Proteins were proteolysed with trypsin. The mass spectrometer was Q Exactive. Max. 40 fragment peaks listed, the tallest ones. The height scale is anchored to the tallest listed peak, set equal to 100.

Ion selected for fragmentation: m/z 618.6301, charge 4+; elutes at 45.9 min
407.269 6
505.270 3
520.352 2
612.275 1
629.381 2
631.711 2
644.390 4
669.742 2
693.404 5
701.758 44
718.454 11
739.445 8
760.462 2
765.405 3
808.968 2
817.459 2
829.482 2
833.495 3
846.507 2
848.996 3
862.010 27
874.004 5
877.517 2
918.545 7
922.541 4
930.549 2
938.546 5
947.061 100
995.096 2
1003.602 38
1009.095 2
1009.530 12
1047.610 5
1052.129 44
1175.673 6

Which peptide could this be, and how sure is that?
VGVLPIGLGFLRQFKQPTIFLK
Probability: 99%

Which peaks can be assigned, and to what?
y3: 407.269
y4: 520.352
y16³⁺: 631.711
y18³⁺: 701.758
y6: 718.454
y19³⁺: 739.445
y7-NH3: 829.482
y13²⁺: 833.495
y7: 846.507
y14²⁺: 862.010
b16²⁺: 877.517
y15²⁺: 918.545
y16-NH3²⁺: 938.546
y16²⁺: 947.061
y17-NH3²⁺: 995.096
y17²⁺: 1003.602
y18²⁺: 1052.129

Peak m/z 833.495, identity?
That peak, m/z 833.495, is y13²⁺: the last 13 residues (FLRQFKQPTIFLK), charge 2+.